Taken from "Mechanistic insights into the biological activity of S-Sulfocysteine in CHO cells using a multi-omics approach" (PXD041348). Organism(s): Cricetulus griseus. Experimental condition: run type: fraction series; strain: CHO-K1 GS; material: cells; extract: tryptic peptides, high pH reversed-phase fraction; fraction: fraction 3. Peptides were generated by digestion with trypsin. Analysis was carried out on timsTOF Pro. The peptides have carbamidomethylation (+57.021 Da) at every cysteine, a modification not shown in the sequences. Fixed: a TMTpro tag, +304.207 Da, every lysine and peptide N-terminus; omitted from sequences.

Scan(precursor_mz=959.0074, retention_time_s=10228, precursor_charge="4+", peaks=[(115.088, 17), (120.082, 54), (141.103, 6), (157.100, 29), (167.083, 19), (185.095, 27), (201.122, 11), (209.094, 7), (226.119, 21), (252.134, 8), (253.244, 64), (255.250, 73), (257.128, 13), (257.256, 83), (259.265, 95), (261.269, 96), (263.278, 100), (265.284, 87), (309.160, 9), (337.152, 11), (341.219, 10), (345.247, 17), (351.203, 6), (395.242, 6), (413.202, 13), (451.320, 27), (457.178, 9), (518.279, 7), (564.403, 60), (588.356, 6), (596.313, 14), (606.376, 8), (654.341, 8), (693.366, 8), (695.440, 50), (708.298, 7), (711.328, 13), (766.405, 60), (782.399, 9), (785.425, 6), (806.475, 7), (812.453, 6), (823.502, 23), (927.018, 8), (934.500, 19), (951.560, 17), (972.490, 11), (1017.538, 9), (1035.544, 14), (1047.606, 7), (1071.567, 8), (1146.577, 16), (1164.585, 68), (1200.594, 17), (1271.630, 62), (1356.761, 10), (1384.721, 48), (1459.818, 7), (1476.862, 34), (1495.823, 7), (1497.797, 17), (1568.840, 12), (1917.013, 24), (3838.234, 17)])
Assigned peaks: [(1164.585, "b8"), (766.405, "b4"), (564.403, "y2"), (120.082, "imm(F)"), (695.440, "y3"), (451.320, "y1"), (823.502, "y4"), (934.500, "b6"), (951.560, "y5"), (1146.577, "b8-18"), (1035.544, "b7"), (413.202, "PSID internal"), (711.328, "PQIEQD internal"), (1017.538, "b7-18"), (606.376, "b3"), (654.341, "PSIDLQ internal"), (1047.606, "y6-17"), (1459.818, "y10-17"), (806.475, "y4-17"), (812.453, "y11^2")]
Best hit: TLSCPATEPQIEQDFTSFPSIDLQQMLK - 90%
Mods: only the fixed ones | Molecular formula: C157[13C]14H272N36[15N]4O54S2 | Precursor error: +11.6 ppm | Intensity explained: 30% | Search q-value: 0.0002 | Neutral mass: 3832.000 Da
Probably mixed in: EHMGNVVEALIALTN [z=2] - b6 972.490, b8 1200.594, b9 1271.630, b10 1384.721, b11 1497.797, b12 1568.840